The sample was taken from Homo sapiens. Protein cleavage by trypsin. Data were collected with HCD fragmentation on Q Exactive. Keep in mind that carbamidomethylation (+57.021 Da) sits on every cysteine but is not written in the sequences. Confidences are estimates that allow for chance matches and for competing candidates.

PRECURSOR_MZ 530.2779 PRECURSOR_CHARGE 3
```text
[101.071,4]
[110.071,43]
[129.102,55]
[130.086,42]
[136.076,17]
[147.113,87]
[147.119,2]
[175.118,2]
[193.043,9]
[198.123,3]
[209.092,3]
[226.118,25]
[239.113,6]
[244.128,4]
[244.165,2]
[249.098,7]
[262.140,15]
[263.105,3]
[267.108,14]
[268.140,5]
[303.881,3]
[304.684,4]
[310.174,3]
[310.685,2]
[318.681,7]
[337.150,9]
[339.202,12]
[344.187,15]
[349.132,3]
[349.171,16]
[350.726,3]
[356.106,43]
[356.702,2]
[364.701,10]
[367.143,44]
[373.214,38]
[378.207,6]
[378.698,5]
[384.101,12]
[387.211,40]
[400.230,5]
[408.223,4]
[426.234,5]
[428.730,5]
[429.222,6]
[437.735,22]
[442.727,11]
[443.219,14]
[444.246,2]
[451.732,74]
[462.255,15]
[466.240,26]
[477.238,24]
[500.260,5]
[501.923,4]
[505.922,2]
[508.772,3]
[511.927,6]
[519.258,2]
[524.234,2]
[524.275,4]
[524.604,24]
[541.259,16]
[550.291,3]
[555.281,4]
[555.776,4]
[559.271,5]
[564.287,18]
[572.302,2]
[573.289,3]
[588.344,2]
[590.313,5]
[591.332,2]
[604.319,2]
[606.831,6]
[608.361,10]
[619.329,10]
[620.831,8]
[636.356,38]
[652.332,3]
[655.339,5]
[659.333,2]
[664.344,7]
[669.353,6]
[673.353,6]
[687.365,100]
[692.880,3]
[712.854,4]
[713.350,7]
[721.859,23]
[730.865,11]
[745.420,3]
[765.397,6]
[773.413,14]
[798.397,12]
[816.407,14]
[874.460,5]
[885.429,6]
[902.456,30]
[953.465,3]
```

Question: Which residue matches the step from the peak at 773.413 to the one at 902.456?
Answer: The match is glutamate (E): gap 129.043, residue mass 129.043.

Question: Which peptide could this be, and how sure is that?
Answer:
1. KDRVHHEPQLSDK	0.99

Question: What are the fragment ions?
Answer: 147.113 is y1 | 262.140 is y2 | 349.171 is y3 | 462.255 is y4 | 590.313 is y5 | 687.365 is y6 | 344.187 is y6^2+ | 816.407 is y7 | 953.465 is y8 | 477.238 is y8^2+ | 673.353 is y11^2+ | 730.865 is y12^2+ | 244.128 is b2 | 400.230 is b3 | 636.356 is b5 | 318.681 is b5^2+ | 773.413 is b6 | 387.211 is b6^2+ | 902.456 is b7 | 451.732 is b7^2+ | 500.260 is b8^2+ | 564.287 is b9^2+ | 620.831 is b10^2+ | 664.344 is b11^2+ | 721.859 is b12^2+ | 129.102 is y1-H2O | 130.086 is y1-NH3 | 444.246 is y4-H2O | 572.302 is y5-H2O | 573.289 is y5-NH3 | 669.353 is y6-H2O | 798.397 is y7-H2O | 226.118 is b2-H2O | 619.329 is b5-NH3 | 378.207 is b6-H2O^2+ | 378.698 is b6-NH3^2+ | 885.429 is b7-NH3 | 442.727 is b7-H2O^2+ | 443.219 is b7-NH3^2+ | 555.281 is b9-H2O^2+ | 555.776 is b9-NH3^2+ | 655.339 is b11-H2O^2+ | 712.854 is b12-H2O^2+ | 713.350 is b12-NH3^2+ | 608.361 is a5 | 745.420 is a6 | 874.460 is a7 | 524.275 is precursor-H2O^3+ | 524.604 is precursor-NH3^3+ | 239.113 is HE-CO internal | 249.098 is HE-H2O internal | 267.108 is HE internal | 339.202 is PQL internal | 426.234 is PQLS internal | 541.259 is PQLSD internal | 101.071 is immonium Q | 110.071 is immonium H

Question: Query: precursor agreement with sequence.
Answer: The theoretical m/z is 530.2779, which gives an error of +0.1 ppm.

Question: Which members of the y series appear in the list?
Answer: y1, y2, y3, y4, y5, y6, y7, y8, y11 and y12.

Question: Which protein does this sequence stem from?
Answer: Calumenin (CALU, O43852), residues 25 to 37.

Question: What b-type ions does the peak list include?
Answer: b2, b3, b5, b6, b7, b8, b9, b10, b11 and b12.